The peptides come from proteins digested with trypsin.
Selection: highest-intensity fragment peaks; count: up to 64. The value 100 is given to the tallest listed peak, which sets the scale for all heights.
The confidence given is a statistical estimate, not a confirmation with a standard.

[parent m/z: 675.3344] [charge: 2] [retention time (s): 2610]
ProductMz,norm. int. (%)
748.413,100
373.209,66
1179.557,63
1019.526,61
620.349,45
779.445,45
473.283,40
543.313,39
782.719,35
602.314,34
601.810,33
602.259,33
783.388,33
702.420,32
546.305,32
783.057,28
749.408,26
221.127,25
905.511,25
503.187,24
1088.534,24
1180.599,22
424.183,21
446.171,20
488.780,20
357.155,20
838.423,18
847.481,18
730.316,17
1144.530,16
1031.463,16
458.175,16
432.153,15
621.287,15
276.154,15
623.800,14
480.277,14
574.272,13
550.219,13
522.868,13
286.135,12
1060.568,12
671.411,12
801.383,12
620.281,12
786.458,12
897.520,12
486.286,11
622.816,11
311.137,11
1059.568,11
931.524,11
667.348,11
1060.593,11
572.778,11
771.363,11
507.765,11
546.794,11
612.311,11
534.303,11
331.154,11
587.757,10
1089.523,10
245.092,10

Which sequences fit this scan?
(cam)-IC(cam)DGVQFGAGIR
Probability: 0.90

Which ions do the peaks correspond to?
internal-C(cam)DGV = 432.153, b3 = 446.171, y5 = 473.283, b4 = 503.187, b5 = 602.259, y6 = 620.349, b6 = 730.316, y7 = 748.413, y8 = 847.481, y10 = 1019.526, y11 = 1179.557

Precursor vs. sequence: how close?
Calculated m/z: 675.3352; error: -1.1 ppm.

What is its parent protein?
Sorting and assembly machinery component 50 homolog (SAMM50, Q9Y512), residues 456 to 467.

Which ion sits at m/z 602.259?
mz=602.259; ion=b5; description=the first 5 residues (ICDGV), charge 1+